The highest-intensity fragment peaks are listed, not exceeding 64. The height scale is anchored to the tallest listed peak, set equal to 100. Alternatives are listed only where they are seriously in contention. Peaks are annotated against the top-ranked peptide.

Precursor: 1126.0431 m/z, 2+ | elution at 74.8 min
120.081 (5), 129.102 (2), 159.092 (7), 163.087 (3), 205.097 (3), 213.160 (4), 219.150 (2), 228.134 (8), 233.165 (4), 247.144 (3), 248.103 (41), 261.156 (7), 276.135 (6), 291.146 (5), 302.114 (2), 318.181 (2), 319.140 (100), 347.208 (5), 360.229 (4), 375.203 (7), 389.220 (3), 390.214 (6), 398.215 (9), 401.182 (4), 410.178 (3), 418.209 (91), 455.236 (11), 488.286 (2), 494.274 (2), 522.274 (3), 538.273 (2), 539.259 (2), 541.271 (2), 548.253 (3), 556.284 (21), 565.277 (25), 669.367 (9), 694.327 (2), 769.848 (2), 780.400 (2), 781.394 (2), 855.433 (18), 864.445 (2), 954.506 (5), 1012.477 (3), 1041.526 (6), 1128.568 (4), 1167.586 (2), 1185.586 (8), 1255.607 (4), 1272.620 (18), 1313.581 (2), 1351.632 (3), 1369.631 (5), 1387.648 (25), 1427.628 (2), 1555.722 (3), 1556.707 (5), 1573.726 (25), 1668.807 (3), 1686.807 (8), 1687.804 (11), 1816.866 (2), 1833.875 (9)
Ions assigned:
imm F 120.081
y1-18 129.102
imm W 159.092
a1 163.087
internal-VF-28 219.150
internal-GAV 228.134
internal-VF 247.144
b2 248.103
y2 261.156
a3 291.146
internal-WD 302.114
internal-AVF 318.181
b3 319.140
internal-VFL 360.229
internal-GAVF 375.203
a4 390.214
y3 398.215
internal-TGHN 410.178
b4 418.209
y4 455.236
y5-18 538.273
y5-17 539.259
y5 556.284
b5 565.277
y6 669.367
y14^2 694.327
y7-18 780.400
y8 855.433
b7 864.445
y9 954.506
y10 1041.526
y11 1128.568
y12-18 1167.586
y12 1185.586
y13 1272.620
y14-18 1369.631
y14 1387.648
y15-18 1555.722
y15-17 1556.707
y15 1573.726
y16-18 1668.807
y16 1686.807
y16 isotope 1687.804
y17-17 1816.866
y17 1833.875
Assignment: (carb)-FGAVFLWDSGSSVGEITGHNK
How sure: secure, 99%
Other contenders: n/a
Modifications: carbamylation on the N-terminus
Molecular formula: C101H147N27O32
Error: +0.5 ppm
Backbone bonds with an ion: 17 of 20
Source protein: WD repeat-containing protein 1 (WDR1, O75083)
Taxon: Homo sapiens

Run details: The sample was obtained from Homo sapiens. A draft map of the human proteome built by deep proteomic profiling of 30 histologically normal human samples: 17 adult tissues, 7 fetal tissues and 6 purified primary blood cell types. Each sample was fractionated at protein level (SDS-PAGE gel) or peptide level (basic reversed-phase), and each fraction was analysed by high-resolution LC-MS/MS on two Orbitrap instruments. Protease for the digest: trypsin. Frag. method: HCD.